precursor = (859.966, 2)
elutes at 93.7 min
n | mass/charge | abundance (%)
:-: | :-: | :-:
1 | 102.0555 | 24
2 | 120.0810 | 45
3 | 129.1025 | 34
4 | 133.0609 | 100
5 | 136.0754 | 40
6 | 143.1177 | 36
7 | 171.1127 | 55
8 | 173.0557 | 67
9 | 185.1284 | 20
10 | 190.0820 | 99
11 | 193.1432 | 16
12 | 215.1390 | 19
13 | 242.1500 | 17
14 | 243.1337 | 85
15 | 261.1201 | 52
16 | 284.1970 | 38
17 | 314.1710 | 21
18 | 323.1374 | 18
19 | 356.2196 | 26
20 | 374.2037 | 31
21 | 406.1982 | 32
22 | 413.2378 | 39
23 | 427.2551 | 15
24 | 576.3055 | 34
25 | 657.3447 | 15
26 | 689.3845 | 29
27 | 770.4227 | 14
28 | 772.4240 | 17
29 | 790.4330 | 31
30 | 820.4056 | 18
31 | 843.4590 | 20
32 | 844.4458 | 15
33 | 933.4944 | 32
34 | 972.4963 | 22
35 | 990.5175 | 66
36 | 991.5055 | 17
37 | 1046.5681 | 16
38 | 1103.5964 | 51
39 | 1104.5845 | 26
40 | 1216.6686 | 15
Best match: AVLEYLTAEILELAGN
How sure: 99%
Also possible: n/a
Modified residues: none; Chemical formula: C78H127N17O26; Monoisotopic mass: 1717.9138 Da; Explained intensity: 79%; Cleavages seen: 12 of 15; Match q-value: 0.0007; Observed mass: 1717.917 Da
Labelled peaks: 133.0609 [y1 +N]; 190.0820 [y2 +G]; 261.1201 [y3 +A]; 374.2037 [y4 +L]; 171.1127 [b2 +AV]; 284.1970 [b3 +L]; 413.2378 [b4 +E]; 576.3055 [b5 +Y]; 689.3845 [b6 +L]; 790.4330 [b7 +T]; 990.5175 [b9 +AE]; 1103.5964 [b10 +I]; 173.0557 [y2-NH3]; 772.4240 [b7-H2O]; 843.4590 [b8-H2O]; 972.4963 [b9-H2O]; 143.1177 [a2]; 185.1284 [int LA]; 215.1390 [int LT]; 242.1500 [int LAG]; 243.1337 [int LE]; 314.1710 [int AEI]; 356.2196 [int EIL]; 406.1982 [int LEY]; 427.2551 [int AEIL]; 102.0555 [imm. E]; 136.0754 [imm. Y]

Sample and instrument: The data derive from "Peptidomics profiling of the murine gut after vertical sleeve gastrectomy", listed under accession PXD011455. The analysed material came from Mus musculus. The sample: extract: 80% acetonitrile supernatant, HLB solid phase extraction, reduced and alkylated peptides. The experiment did not involve protease digestion of the sample. The instrument used was Q Exactive.